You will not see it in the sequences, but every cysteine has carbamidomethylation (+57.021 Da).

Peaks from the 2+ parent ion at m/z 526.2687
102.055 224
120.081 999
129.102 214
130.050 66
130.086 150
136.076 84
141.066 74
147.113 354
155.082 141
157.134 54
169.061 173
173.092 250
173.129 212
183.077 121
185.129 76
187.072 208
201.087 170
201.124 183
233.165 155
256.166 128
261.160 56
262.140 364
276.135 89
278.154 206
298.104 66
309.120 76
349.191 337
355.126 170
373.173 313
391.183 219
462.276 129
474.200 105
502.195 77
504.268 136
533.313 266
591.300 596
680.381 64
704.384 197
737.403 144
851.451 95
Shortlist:
#1 EAFLSIEDK, probability 0.99
Mass error: -0.5 ppm
Cleavages seen: 7 of 8
Protein's organism: Fusobacterium nucleatum
Precursor neutral mass: 1050.523 Da
Annotated peaks:
| m/z | ion |
|---|---|
| 102.055 | a1 |
| 120.081 | F immonium |
| 129.102 | y1-H2O |
| 130.086 | y1-NH3 |
| 147.113 | y1 |
| 173.092 | a2 |
| 173.129 | LS-CO internal |
| 183.077 | b2-H2O |
| 201.087 | b2 |
| 201.124 | LS internal |
| 233.165 | FL-CO internal |
| 261.160 | FL internal |
| 262.140 | y2 |
| 373.173 | y3-H2O |
| 391.183 | y3 |
| 504.268 | y4 |
| 591.300 | y5 |
| 704.384 | y6 |
| 851.451 | y7 |
Apparently also in the isolation window: EGEGFAIAMK/2 at m/z 526.76, with b2 187.072, y2 278.154, y3 349.191, y4 462.276, y5 533.313, y6 680.381, y7 737.403

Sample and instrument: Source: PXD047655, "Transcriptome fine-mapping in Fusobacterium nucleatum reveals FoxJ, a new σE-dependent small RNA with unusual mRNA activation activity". The sample is from Fusobacterium nucleatum subsp. nucleatum ATCC 23726. Conditions of this sample: strain: ATCC 23726; material: cells; genome: NZ_CP028109.1. Protease: trypsin. Mass spectrometer Orbitrap Fusion, fragmentation HCD.